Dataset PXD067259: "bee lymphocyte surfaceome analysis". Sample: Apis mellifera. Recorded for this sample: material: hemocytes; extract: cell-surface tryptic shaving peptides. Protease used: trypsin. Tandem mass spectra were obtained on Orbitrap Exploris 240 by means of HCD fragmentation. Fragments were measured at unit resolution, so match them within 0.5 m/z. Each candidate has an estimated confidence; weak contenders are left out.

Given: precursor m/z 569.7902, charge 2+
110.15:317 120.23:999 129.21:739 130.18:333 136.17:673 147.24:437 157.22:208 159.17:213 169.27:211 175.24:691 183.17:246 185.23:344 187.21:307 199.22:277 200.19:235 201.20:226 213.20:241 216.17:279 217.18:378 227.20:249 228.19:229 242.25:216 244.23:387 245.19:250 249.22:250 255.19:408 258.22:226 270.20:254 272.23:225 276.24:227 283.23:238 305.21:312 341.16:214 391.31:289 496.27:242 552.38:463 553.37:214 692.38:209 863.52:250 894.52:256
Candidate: TNTTVSGSPFK (outside chance)
Measured neutral mass: 1137.566 Da
Assigned peaks: 120.23 imm(F); 129.21 y1-H2O+; 147.24 y1+; 199.22 b2-NH3+; 216.17 b2+; 276.24 y2-H2O+; 391.31 y3+